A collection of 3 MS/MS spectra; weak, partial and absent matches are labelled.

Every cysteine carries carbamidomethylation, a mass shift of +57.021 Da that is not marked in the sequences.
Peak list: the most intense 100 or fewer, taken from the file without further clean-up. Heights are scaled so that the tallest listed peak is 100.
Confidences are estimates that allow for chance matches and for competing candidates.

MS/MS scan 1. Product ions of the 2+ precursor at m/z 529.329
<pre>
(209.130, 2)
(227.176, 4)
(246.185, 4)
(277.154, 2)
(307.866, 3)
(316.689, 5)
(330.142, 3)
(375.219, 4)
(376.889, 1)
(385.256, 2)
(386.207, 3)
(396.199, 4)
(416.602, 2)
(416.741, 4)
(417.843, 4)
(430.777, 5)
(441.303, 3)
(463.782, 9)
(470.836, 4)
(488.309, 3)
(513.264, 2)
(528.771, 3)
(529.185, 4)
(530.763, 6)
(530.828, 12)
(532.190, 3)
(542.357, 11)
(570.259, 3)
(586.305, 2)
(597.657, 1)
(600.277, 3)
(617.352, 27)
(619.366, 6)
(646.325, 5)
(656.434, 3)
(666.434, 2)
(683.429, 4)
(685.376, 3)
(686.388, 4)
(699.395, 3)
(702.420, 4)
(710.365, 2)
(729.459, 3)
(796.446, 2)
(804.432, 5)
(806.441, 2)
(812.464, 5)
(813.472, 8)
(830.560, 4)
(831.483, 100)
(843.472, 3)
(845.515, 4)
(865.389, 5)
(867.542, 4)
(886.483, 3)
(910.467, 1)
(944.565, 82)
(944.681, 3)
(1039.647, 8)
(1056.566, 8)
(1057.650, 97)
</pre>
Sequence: ILK[hydroxyisobutyryl]EIEVK
Match confidence: strong
Monoisotopic mass: 1056.6431 Da
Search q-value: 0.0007
Assigned peaks: b2 = 227.176, y2 = 246.185, y3 = 375.219, b3 = 441.303, y7-H2O++ = 463.782, y4 = 488.309, internal-K[hydroxyisobutyryl]EIE = 586.305, y5 = 617.352, b5 = 683.429, b6 = 812.464, y6-H2O = 813.472, y6 = 831.483, y7 = 944.565, precursor = 1057.650

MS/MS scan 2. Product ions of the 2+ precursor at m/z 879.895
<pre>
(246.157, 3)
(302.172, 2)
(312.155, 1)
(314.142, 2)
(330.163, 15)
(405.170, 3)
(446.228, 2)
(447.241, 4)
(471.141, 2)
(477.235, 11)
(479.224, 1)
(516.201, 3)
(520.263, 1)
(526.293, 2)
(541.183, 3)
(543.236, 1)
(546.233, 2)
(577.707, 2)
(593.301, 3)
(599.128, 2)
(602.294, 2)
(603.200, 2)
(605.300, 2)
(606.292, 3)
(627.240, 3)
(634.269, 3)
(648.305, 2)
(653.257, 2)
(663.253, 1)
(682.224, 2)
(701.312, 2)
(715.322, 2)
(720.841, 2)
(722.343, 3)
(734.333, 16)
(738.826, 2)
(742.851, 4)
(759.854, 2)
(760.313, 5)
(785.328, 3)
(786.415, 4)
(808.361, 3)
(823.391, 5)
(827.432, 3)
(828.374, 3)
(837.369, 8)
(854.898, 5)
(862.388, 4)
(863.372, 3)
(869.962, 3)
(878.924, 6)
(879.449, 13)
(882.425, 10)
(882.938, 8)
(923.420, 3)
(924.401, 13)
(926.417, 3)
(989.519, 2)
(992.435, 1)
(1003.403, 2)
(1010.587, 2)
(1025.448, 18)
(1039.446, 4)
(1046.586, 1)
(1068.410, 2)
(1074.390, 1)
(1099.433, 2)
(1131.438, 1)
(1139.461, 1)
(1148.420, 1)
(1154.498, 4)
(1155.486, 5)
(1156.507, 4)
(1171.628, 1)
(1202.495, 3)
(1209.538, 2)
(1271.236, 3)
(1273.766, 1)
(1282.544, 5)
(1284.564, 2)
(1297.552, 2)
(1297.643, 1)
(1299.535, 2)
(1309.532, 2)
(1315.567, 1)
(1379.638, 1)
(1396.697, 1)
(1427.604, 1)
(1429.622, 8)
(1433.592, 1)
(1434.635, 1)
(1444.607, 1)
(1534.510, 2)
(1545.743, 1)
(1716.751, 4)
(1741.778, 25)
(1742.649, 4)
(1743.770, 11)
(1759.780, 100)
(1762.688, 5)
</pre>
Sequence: DK[hydroxyisobutyryl]FQETSDEFEAAR
Match confidence: strong
Monoisotopic mass: 1757.7744 Da
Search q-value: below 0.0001
Assigned peaks: y2 = 246.157, a2 = 302.172, b2-H2O = 312.155, b2 = 330.163, y4 = 446.228, b3 = 477.235, y5 = 593.301, b4 = 605.300, y12++ = 715.322, y6 = 722.343, b5 = 734.333, y7 = 837.369, y8 = 924.401, y9 = 1025.448, y10 = 1154.498, y11 = 1282.544, y12 = 1429.622

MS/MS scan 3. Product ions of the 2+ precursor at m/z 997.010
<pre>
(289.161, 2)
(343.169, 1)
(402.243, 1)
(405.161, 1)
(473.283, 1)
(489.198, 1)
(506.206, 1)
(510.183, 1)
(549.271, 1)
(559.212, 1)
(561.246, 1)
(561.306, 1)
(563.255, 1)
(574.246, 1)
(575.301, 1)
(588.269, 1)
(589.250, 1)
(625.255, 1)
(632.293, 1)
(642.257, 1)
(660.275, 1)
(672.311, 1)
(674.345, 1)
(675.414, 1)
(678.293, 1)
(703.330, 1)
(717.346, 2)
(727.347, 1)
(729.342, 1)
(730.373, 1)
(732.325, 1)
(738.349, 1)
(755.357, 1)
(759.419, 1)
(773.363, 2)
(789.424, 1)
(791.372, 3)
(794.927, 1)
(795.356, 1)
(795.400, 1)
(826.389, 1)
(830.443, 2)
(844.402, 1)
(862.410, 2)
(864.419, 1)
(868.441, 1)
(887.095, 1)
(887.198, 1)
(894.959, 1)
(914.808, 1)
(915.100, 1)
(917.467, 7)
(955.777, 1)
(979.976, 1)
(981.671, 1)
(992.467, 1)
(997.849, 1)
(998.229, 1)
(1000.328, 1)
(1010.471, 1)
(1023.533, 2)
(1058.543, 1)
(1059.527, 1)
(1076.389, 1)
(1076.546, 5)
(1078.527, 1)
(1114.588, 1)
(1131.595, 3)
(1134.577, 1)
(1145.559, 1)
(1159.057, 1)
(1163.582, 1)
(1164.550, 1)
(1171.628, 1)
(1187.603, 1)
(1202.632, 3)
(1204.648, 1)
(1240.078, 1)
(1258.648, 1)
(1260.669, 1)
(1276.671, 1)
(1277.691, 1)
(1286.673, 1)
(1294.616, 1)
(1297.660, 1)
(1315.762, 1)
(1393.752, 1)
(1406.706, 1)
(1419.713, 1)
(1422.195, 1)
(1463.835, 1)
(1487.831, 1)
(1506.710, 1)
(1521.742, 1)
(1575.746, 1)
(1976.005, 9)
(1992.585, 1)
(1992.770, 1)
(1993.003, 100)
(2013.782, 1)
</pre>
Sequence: STSETTALAK[hydroxyisobutyryl]SLEDALNR
Match confidence: weak
Assigned peaks: y2 = 289.161, y3 = 402.243, b4 = 405.161, y4 = 473.283, b5 = 506.206, b6-H2O = 589.250, b7-H2O = 660.275, b7 = 678.293, y6 = 717.346, b8-H2O = 773.363, b8 = 791.372, y14++ = 794.927, y7 = 830.443, b9-H2O = 844.402, b9 = 862.410, y8 = 917.467, b10-H2O = 1058.543, b10-NH3 = 1059.527, b10 = 1076.546, y9-NH3 = 1114.588, y9 = 1131.595, b11-H2O = 1145.559, b11 = 1163.582, y10 = 1202.632, b12-H2O = 1258.648, b12 = 1276.671, precursor = 1993.003

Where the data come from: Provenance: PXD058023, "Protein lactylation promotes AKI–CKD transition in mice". The sample was obtained from Mus musculus. Digested with trypsin. Tandem mass spectra were obtained on timsTOF Pro. The software merged each recognised isotope cluster into one peak at charge 1.